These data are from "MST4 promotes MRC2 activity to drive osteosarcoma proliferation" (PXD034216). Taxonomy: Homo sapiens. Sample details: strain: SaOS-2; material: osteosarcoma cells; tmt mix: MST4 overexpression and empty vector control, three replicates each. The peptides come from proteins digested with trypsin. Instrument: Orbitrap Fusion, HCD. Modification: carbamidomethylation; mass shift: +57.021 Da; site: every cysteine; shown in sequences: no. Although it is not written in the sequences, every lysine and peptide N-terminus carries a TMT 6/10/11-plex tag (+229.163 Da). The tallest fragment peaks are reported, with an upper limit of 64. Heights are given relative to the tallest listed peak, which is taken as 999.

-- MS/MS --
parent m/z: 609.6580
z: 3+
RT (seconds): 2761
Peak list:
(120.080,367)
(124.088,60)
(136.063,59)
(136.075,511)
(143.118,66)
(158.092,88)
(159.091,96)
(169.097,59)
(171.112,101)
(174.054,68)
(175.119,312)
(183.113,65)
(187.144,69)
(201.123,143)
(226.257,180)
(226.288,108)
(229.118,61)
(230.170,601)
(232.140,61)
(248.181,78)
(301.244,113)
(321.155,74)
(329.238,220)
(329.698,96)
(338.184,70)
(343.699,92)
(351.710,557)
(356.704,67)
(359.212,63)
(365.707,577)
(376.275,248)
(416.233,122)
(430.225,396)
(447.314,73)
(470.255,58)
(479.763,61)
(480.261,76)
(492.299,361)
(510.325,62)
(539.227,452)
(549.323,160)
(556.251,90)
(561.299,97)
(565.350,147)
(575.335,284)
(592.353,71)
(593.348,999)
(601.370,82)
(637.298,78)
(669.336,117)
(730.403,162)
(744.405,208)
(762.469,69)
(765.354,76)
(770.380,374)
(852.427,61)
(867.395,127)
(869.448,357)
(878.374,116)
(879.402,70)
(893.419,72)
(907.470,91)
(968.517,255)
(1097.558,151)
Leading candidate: VYTHEVVTLW(diox)YR
Certainty: high, 90%
Mods: dioxidation on W10; Explained intensity: 64%; Observed mass: 1825.952 Da
Annotated peaks:
  175.119 y(1) +R
  338.184 y(2) +Y
  556.251 y(3) +W(diox)
  669.336 y(4) +L
  770.380 y(5) +T
  869.448 y(6) +V
  968.517 y(7) +V
  1097.558 y(8) +E
  329.238 b(1) +V
  492.299 b(2) +Y
  593.348 b(3) +T
  730.403 b(4) +H
  365.707 b(4)^2+
  430.225 b(5)^2+ +E
  479.763 b(6)^2+ +V
  158.092 y(1)-NH3
  321.155 y(2)-NH3
  539.227 y(3)-NH3
  852.427 y(6)-NH3
  575.335 b(3)-H2O
  356.704 b(4)-H2O^2+
  301.244 a(1)
  565.350 a(3)
  183.113 int VT-H2O
  201.123 int VT
  229.118 int EV
  136.075 Imm-Y
  159.091 Imm-W
  230.170 tag ion